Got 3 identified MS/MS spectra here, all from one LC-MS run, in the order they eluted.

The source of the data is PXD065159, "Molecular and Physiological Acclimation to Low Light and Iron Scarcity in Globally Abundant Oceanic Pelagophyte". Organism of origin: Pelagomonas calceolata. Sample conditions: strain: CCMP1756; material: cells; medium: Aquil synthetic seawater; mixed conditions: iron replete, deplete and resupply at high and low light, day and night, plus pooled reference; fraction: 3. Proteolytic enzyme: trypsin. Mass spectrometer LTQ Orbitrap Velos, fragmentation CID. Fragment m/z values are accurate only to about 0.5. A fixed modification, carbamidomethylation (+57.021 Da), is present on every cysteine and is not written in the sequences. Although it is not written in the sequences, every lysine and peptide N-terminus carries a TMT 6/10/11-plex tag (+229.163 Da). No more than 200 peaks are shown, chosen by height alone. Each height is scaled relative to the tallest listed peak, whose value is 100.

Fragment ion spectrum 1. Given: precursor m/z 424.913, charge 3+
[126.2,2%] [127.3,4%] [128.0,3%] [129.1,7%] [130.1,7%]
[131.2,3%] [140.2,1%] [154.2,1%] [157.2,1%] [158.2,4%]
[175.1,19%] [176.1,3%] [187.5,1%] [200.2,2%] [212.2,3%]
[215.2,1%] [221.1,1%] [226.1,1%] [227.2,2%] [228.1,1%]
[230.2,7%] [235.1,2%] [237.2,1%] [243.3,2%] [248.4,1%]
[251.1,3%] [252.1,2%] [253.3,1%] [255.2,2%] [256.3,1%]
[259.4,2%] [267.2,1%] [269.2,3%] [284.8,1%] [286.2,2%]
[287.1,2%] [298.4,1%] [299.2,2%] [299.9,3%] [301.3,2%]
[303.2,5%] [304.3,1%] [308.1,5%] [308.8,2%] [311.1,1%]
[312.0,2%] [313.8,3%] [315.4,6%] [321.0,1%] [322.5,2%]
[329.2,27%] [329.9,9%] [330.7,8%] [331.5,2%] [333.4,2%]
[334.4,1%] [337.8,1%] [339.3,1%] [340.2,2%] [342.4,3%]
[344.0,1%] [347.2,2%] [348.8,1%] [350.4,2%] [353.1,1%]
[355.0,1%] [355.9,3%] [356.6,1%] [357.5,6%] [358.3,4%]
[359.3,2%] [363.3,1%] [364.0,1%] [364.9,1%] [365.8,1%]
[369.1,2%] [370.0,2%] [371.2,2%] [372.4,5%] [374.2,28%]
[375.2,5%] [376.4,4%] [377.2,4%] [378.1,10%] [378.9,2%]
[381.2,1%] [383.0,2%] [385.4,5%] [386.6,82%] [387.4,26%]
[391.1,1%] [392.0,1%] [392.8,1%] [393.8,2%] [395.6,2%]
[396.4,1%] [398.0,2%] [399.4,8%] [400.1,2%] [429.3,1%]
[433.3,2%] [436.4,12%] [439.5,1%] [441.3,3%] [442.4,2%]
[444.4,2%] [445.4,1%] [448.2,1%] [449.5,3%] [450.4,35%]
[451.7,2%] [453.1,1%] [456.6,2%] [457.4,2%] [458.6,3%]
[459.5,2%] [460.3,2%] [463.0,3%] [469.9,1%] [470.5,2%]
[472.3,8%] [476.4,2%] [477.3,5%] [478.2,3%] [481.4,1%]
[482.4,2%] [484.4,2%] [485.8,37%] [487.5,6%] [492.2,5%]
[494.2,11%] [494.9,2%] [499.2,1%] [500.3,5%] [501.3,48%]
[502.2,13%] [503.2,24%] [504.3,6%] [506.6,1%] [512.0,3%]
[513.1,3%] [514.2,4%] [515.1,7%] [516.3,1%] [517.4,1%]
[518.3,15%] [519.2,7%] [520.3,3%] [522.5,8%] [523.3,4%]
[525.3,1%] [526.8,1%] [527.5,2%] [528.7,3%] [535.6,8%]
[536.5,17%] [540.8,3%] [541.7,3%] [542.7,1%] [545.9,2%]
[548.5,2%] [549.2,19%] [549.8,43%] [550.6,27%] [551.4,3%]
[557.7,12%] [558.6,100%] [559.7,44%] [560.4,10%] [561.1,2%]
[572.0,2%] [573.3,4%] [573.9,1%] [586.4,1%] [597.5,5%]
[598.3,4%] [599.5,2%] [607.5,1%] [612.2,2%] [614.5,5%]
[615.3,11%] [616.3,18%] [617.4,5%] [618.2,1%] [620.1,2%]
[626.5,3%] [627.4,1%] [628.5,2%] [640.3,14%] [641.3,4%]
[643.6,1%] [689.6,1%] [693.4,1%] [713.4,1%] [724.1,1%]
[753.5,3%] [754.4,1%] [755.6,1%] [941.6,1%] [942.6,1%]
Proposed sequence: GVDRLEAQR
Confidence: 95%
Also possible: -
Annotation: y1 175.1 | y2 303.2 | b4^2+ 329.2 | y3 374.2 | y3 isotope 375.2 | y6^2+ 386.6 | b6^2+ 450.4 | b7^2+ 485.8 | y8^2+ 494.2 | b3 501.3 | b3 isotope 502.2 | y4 503.2 | y4 isotope 504.3 | b8^2+ 549.8 | y5 616.3 | y5 isotope 617.4 | b4-NH3 640.3 | b4-NH3 isotope 641.3

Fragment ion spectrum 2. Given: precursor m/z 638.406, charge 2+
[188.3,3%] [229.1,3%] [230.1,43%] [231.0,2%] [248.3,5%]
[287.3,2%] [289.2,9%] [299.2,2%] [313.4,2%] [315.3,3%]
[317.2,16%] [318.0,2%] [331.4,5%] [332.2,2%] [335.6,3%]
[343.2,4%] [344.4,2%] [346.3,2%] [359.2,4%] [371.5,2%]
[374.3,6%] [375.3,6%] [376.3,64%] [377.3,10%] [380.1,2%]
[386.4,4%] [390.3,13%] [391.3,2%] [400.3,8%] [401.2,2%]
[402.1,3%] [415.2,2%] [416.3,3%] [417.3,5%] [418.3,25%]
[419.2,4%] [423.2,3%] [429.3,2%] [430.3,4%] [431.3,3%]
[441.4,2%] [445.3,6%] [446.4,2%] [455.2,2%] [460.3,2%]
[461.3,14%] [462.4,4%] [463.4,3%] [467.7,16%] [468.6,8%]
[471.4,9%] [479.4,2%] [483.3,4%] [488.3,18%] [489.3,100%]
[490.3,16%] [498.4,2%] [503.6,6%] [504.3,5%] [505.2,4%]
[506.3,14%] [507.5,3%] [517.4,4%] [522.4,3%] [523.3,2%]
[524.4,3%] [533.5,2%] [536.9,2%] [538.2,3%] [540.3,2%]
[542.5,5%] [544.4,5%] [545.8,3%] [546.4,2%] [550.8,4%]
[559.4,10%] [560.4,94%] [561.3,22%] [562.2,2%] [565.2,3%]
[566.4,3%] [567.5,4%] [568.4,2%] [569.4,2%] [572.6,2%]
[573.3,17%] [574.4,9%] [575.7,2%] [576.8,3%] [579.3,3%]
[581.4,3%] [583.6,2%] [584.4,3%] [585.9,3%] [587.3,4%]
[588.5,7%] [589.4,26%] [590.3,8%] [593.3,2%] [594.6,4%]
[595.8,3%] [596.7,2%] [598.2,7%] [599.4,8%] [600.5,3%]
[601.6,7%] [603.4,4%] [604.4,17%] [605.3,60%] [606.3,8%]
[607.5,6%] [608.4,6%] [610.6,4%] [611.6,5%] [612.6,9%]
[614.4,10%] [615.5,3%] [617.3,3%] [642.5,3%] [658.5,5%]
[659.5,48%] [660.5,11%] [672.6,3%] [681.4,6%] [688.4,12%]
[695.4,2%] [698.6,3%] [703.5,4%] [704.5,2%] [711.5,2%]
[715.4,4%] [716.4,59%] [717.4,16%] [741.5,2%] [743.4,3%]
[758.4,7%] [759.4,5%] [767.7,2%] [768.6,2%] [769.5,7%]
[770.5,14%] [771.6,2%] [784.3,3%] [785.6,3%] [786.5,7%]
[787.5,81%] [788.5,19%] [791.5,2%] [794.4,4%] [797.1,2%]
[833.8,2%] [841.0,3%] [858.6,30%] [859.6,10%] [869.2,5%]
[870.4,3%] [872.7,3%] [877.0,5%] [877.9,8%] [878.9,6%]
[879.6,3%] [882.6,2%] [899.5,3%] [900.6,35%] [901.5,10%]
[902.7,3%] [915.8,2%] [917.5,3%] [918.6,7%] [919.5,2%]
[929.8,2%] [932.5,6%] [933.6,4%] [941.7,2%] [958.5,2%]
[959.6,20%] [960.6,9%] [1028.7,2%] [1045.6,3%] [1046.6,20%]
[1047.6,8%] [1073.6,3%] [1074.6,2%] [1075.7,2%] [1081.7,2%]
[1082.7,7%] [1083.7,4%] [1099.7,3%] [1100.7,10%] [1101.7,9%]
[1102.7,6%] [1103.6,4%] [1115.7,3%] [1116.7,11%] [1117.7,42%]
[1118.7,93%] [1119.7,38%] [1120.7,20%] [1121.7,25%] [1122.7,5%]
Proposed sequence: STAQVALK
Confidence: 90%
Also possible: -
Annotation: a1 289.2 | b1 317.2 | y1 376.3 | y1 isotope 377.3 | a2 390.3 | b2-H2O 400.3 | b2-H2O isotope 401.2 | b2 418.3 | b2 isotope 419.2 | a3 461.3 | y2-H2O or b3-H2O 471.4 | y2 489.3 | y2 isotope 490.3 | y3 560.4 | y3 isotope 561.3 | a4 589.4 | b4-H2O 599.4 | b4-H2O isotope 600.5 | b4 617.3 | y4 659.5 | y4 isotope 660.5 | a5 688.4 | b5 716.4 | b5 isotope 717.4 | y5-NH3 or b6-NH3 770.5 | y5 787.5 | y5 isotope 788.5 | y6 858.6 | y6 isotope 859.6 | b7 900.6 | b7 isotope 901.5 | y7 959.6 | y7 isotope 960.6

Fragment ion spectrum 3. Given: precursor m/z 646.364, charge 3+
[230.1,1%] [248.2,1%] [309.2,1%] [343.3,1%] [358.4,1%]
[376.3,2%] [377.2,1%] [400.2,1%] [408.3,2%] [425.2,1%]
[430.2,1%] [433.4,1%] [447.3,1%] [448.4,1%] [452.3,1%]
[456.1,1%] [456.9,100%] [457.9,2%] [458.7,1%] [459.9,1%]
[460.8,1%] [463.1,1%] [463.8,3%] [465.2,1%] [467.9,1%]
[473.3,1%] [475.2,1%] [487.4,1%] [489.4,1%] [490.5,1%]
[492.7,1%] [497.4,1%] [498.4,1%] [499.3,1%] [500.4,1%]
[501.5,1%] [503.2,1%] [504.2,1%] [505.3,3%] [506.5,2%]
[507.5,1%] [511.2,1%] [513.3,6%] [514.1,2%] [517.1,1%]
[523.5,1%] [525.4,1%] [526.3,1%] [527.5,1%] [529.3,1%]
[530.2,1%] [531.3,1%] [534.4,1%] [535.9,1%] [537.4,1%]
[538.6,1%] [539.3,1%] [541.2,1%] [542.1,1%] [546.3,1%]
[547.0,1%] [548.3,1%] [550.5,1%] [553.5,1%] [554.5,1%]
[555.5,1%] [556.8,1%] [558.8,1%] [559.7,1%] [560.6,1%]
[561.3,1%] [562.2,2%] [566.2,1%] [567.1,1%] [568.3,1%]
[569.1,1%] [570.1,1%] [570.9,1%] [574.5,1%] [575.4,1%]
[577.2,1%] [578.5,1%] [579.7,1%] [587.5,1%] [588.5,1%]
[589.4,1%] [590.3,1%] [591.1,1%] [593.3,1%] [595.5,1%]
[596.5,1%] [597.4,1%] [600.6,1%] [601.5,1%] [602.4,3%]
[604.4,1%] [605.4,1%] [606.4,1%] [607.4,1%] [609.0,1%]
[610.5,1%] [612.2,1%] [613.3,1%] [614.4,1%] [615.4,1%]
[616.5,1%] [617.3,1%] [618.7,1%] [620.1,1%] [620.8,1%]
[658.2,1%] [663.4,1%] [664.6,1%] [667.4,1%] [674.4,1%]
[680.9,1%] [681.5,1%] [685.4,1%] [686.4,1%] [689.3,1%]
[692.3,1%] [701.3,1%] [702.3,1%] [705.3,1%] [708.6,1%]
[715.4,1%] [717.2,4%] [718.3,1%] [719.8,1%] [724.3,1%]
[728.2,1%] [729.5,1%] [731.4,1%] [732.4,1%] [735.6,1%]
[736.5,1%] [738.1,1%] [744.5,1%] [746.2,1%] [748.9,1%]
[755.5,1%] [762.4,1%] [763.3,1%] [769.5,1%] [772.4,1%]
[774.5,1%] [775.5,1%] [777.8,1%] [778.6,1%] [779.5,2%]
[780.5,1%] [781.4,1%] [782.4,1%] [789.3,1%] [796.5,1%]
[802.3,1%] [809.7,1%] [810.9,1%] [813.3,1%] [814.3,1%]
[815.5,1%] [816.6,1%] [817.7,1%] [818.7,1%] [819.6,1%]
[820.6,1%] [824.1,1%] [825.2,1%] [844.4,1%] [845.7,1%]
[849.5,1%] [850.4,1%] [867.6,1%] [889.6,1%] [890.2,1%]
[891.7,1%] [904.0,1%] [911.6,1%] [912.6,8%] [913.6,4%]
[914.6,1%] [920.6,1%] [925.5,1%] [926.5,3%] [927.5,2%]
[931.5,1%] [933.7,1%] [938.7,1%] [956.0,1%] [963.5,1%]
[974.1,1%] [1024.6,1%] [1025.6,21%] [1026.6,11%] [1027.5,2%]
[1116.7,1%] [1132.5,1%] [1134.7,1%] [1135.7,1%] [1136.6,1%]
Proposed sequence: LASYDFVPPNVEK
Confidence: 98%
Also possible: -
Annotation: y1 376.3 | y1 isotope 377.2 | y6^2+ 456.9 | b6^2+ 463.8 | y2 505.3 | b7^2+ 513.3 | b8^2+ 562.2 | b11^2+ 717.2 | b5 779.5 | b5 isotope 780.5 | y6 912.6 | y6 isotope 913.6 | b6 926.5 | b6 isotope 927.5 | b7 1025.6 | b7 isotope 1026.6